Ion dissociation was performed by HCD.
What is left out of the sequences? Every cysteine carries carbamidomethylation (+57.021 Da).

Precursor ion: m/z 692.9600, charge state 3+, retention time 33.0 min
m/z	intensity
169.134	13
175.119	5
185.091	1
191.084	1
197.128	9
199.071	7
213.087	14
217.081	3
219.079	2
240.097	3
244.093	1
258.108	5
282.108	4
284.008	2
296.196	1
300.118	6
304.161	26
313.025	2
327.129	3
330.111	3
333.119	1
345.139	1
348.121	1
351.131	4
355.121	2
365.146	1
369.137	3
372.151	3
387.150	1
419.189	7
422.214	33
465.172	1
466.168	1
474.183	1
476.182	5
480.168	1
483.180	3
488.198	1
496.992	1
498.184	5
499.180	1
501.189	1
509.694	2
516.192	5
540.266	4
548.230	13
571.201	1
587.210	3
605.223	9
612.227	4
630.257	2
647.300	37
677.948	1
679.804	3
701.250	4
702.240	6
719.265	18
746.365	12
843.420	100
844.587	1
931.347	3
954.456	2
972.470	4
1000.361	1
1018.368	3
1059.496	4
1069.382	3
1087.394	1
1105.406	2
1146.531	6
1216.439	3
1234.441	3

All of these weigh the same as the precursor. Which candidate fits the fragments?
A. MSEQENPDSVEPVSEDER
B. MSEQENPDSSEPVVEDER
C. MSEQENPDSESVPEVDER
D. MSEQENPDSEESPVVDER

Answer B: MSEQENPDSSEPVVEDER.

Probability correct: 0.99
Marked peaks:
843.420 → y7
647.300 → y5
422.214 → y7^2
304.161 → y2
719.265 → b6
213.087 → internal-PD
548.230 → y4
169.134 → internal-PV-CO
746.365 → y6
605.223 → b5
197.128 → internal-PV
199.071 → internal-SE-H2O
419.189 → y3
702.240 → b6-NH3
300.118 → internal-PDS
1146.531 → y10
175.119 → y1
476.182 → b4
516.192 → internal-PDSSE
258.108 → internal-EQ
1059.496 → y9
972.470 → y8
540.266 → internal-PVVED
282.108 → internal-PDS-H2O
701.250 → b6-H2O
1018.368 → b9
217.081 → internal-SE
369.137 → internal-EQE-H2O
931.347 → b8
1234.441 → b11
587.210 → b5-H2O
327.129 → internal-NPD
679.804 → y12^2
240.097 → internal-EQ-H2O
1216.439 → b11-H2O
330.111 → b3-H2O
372.151 → internal-QEN
954.456 → y8-H2O
219.079 → b2
1105.406 → b10
1000.361 → b9-H2O
185.091 → internal-PD-CO
474.183 → internal-SEQE
345.139 → internal-SEQ
1087.394 → b10-H2O
244.093 → internal-EN
191.084 → a2
348.121 → b3
296.196 → internal-PVV
387.150 → internal-EQE